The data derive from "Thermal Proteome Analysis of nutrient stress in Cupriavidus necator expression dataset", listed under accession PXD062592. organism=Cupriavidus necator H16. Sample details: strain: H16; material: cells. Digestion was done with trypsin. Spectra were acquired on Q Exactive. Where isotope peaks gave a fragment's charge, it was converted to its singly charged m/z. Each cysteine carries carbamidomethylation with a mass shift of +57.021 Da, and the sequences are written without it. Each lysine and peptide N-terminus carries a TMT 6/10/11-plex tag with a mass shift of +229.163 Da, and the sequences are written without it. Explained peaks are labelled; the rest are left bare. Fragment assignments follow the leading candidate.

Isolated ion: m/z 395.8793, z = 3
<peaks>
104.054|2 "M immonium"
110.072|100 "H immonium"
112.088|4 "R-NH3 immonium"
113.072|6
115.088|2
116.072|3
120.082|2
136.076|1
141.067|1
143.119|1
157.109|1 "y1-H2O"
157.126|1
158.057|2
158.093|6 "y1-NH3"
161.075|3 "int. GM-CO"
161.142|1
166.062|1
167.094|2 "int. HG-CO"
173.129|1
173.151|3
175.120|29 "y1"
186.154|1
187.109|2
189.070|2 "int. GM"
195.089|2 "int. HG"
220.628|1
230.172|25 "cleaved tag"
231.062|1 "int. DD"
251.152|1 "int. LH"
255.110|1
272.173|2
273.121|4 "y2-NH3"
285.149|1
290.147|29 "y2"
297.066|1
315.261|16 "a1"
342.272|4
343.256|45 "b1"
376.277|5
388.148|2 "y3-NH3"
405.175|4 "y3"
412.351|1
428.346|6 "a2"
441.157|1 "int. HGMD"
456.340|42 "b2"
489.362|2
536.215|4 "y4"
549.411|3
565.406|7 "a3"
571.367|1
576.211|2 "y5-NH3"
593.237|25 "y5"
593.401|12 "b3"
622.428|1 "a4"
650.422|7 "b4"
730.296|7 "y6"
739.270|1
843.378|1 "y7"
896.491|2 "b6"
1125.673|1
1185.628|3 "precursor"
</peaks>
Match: ILHGMDDR (0.99)
Matched intensity: 88%
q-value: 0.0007
Neutral mass: 1184.616 Da
Order taken from the database: none